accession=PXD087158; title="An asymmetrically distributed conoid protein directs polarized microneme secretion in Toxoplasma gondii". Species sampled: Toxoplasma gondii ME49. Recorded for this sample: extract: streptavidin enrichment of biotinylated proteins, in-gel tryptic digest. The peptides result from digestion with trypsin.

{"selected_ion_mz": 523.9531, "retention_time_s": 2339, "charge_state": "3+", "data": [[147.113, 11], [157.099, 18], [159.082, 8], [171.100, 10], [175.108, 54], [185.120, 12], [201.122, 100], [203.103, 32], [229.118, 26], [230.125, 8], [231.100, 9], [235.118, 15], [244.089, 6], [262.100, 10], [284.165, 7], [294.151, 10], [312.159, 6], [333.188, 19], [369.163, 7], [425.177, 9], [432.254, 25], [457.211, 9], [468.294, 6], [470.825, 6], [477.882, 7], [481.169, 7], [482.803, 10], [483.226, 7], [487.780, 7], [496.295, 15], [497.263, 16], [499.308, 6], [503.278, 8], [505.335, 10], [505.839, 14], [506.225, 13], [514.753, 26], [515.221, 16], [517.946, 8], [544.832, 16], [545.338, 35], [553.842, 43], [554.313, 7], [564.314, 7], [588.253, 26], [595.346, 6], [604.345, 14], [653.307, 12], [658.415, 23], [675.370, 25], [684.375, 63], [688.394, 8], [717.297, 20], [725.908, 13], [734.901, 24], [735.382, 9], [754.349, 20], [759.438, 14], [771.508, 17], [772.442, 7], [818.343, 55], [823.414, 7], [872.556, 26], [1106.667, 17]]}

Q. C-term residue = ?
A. Arginine, i.e. R.

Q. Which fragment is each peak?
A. y3 at 333.188; y4 at 432.254; y5 at 545.338; y7 at 771.508; y8 at 872.556; y10 at 1106.667; y10^2 at 553.842; y12^2 at 684.375; y13^2 at 734.901; b2 at 203.103; y10-H2O^2 at 544.832; y12-H2O^2 at 675.370; a2 at 175.108; p-H2O^3 at 517.946; internal-PH at 235.118

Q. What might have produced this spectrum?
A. TTC[+57.0215]TPHTLLLVASR
Certainty: 0.99
Runners-up: none in contention